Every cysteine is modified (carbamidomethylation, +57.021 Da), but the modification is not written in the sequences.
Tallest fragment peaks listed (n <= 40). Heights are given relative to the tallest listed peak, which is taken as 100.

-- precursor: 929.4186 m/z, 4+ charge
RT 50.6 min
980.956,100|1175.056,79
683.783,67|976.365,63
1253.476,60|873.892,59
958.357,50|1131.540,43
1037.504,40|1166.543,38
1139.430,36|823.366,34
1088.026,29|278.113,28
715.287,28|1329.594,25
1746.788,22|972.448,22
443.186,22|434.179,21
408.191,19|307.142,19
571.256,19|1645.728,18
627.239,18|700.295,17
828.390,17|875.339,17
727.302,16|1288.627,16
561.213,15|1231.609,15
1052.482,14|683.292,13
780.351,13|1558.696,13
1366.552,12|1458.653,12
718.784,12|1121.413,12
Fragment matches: 278.11 is internal-YN, 307.14 is y(2), 408.19 is y(3), 571.26 is y(4), 700.30 is y(5), 715.29 is b(7), 823.37 is y(13)^2+, 828.39 is y(6), 873.89 is y(14)^2+, 958.36 is b(9)-H2O, 972.45 is y(16)-NH3^2+, 976.37 is b(9), 980.96 is y(16)^2+, 1037.50 is y(17)^2+, 1052.48 is y(8), 1088.03 is y(18)^2+, 1121.41 is b(10)-H2O, 1131.54 is y(19)^2+, 1139.43 is b(10), 1166.54 is y(9), 1175.06 is y(20)^2+, 1231.61 is y(21)^2+, 1253.48 is b(11), 1288.63 is y(22)^2+, 1329.59 is y(10), 1366.55 is b(12), 1558.70 is y(12), 1645.73 is y(13), 1746.79 is y(14)
Plausible peptides:
1) TPQN(deam)SADCTYNLSSTLTLTSTQYNSHKEYTCK [toss-up]
2) TPQ(deam)NSADCTYNLSSTLTLTSTQYNSHKEYTCK [long shot]
Neutral mass: 3713.645 Da

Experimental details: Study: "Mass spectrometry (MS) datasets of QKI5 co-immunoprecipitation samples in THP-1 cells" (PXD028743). The biological material was derived from Homo sapiens. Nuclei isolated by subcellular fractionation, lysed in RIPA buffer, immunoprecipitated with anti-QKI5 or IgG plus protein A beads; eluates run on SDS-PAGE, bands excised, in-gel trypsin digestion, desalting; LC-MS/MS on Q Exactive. Sample details: strain: THP-1; material: nuclear lysate; treatment: anti-QKI5 immunoprecipitation. The enzyme used for digestion was trypsin. Spectra from Q Exactive, fragmentation method HCD.